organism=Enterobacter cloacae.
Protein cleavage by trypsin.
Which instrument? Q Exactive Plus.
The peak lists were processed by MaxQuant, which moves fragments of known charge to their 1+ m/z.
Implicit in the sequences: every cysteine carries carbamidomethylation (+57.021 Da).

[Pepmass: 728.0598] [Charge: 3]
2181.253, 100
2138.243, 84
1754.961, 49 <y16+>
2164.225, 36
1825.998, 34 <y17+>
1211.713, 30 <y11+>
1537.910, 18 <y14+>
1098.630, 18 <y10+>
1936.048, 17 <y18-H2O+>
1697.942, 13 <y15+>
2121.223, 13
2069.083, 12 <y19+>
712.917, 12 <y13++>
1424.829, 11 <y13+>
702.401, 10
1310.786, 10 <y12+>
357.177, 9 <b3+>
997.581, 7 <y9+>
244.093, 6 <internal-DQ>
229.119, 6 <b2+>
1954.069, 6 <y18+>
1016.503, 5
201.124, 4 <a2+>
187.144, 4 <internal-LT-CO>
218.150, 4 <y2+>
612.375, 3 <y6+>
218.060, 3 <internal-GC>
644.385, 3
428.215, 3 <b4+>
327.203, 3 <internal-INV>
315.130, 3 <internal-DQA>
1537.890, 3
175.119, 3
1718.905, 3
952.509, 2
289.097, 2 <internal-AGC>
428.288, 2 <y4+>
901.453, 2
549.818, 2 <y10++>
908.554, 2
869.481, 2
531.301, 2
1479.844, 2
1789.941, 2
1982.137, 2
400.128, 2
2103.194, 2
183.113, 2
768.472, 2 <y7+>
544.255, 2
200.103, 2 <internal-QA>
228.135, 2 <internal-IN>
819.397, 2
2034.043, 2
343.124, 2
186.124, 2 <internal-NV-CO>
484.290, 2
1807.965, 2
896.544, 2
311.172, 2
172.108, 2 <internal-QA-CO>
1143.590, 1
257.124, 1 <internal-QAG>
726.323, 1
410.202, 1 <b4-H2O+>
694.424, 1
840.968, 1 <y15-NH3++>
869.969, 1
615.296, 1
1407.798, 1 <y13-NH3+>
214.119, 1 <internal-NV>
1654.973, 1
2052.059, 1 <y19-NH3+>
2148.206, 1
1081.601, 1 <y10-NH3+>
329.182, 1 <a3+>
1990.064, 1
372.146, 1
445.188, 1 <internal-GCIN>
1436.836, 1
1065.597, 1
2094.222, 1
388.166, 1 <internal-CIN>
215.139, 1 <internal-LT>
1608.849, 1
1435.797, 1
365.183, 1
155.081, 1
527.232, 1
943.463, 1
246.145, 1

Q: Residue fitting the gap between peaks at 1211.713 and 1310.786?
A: The gap amounts to 99.073; the matching residue is valine (V) at residue mass 99.068.

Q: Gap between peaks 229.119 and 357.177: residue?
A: The step is 128.058; glutamine (Q) has residue mass 128.059 and matches it.

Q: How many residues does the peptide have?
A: Number of residues: 20.

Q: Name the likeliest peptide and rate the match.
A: IDQAGCINVLTTQRPSPLAK [99%]

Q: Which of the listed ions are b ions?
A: b2, b3 and b4.

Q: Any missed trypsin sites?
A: Missed sites: 0.

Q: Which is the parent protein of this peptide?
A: Dimethylsulfoxide reductase subunit A (dmsA, A0A7H8UIQ9), residues 781 to 800; the same sequence is also encoded elsewhere (other genes: 1).

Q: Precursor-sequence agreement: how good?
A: The mass error is 0.0 ppm, as the calculated m/z is 728.0598.